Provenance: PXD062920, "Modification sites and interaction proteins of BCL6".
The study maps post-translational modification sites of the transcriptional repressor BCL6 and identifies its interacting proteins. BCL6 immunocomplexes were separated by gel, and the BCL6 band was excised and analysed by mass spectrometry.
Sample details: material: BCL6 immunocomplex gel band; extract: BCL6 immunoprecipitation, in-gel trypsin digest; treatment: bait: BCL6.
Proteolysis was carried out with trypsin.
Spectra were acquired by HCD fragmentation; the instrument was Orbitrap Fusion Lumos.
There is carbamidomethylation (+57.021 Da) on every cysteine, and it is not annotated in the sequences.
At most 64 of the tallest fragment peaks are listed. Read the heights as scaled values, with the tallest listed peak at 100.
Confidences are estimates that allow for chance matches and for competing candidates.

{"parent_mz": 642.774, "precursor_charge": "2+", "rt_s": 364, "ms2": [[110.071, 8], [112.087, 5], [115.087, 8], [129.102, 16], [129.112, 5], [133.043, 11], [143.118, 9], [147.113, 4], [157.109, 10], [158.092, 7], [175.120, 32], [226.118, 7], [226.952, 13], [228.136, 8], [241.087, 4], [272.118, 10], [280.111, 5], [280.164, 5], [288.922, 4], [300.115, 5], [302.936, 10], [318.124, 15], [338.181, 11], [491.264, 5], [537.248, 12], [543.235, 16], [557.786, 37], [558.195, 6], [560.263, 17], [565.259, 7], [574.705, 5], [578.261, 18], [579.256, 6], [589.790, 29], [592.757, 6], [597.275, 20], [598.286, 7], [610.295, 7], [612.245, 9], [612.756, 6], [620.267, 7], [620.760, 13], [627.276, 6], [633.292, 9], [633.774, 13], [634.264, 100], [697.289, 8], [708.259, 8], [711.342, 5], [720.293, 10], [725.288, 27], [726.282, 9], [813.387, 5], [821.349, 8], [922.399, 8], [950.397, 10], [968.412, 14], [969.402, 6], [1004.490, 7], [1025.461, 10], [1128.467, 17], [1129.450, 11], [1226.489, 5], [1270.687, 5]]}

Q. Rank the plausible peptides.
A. RCFTCPQCR
Estimated probability: 99%

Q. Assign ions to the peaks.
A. 175.120 [y1+]; 560.263 [y4+]; 720.293 [y5+]; 821.349 [y6+]; 968.412 [y7+]; 565.259 [b4+]; 725.288 [b5+]; 950.397 [b7+]; 157.109 [y1-H2O+]; 158.092 [y1-NH3+]; 318.124 [y2-NH3+]; 543.235 [y4-NH3+]; 300.115 [b2-NH3+]; 708.259 [b5-NH3+]; 129.112 [a1+]; 697.289 [a5+]; 633.774 [prec-H2O++]; 634.264 [prec-NH3++]; 226.118 [int. PQ]; 112.087 [Imm-R-NH3]; 133.043 [Imm-C(cam)]